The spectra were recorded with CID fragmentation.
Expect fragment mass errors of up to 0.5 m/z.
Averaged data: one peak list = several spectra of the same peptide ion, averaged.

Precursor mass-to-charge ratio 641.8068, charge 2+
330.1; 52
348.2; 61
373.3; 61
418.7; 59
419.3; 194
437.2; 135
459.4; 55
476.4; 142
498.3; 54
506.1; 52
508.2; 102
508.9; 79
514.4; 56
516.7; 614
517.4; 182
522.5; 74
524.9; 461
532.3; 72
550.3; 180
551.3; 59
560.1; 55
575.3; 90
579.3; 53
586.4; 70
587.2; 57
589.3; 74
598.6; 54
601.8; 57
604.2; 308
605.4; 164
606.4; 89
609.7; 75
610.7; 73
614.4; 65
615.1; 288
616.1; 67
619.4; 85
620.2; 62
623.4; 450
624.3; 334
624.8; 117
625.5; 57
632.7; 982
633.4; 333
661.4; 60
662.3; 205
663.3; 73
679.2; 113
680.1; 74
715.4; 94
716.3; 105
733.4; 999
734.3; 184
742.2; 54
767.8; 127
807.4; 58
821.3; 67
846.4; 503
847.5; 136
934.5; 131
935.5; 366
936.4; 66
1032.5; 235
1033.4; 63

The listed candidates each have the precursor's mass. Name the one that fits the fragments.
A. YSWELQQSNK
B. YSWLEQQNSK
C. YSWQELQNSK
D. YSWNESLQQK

(B)

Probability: 99%
Peak annotations: y3 at 348.2; y4 at 476.4; y5 at 604.2; y6 at 733.4; y7 at 846.4; y8 at 1032.5; y8++ at 516.7; b3 at 437.2; b4 at 550.3; b5 at 679.2; b6 at 807.4; b7 at 935.5; y3-H2O at 330.1; y5-H2O at 586.4; y6-H2O at 715.4; y6-NH3 at 716.3; b3-H2O at 419.3; b4-H2O at 532.3; b5-H2O at 661.4; prec-H2O++ at 632.7; b4 M+1 at 551.3; y6 M+1 at 734.3; y7 M+1 at 847.5; b7 M+1 at 936.4; y8 M+1 at 1033.4